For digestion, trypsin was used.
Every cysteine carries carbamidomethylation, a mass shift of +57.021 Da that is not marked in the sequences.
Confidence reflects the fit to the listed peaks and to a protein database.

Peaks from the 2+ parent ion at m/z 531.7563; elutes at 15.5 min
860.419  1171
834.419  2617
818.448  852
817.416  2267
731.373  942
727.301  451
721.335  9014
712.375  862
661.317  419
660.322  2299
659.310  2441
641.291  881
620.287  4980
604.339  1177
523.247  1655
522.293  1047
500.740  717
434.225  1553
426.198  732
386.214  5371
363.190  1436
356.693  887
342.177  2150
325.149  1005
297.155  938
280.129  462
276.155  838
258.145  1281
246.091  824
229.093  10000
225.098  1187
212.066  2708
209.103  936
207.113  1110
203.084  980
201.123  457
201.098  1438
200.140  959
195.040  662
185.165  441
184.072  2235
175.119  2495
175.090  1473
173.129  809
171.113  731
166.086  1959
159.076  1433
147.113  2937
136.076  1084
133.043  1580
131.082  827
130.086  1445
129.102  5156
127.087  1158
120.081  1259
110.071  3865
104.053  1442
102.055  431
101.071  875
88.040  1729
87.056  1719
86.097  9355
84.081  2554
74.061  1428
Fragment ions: 147.113 (y1 +K), 276.155 (y2 +E), 363.190 (y3 +S), 434.225 (y4 +A), 620.287 (y6 +GE), 721.335 (y7 +T), 834.419 (y8 +I), 229.093 (b2 +NN), 342.177 (b3 +I), 129.102 (y1-H2O), 130.086 (y1-NH3), 258.145 (y2-H2O), 212.066 (b2-NH3), 325.149 (b3-NH3), 426.198 (b4-NH3), 87.056 (a1), 201.098 (a2), 523.247 (p-NH3++), 131.082 (internal TG-CO), 159.076 (internal TG), 74.061 (immonium T), 84.081 (immonium K-NH3), 86.097 (immonium L/I), 102.055 (immonium E)
Call: NNITGEASEK (99%)
PTMs: none
Monoisotopic mass: 1061.4989 Da
Mass error: -0.8 ppm
Intensity explained: 56%
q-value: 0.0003
Precursor neutral mass: 1061.498 Da
Order not shown by the fragments: G5-E6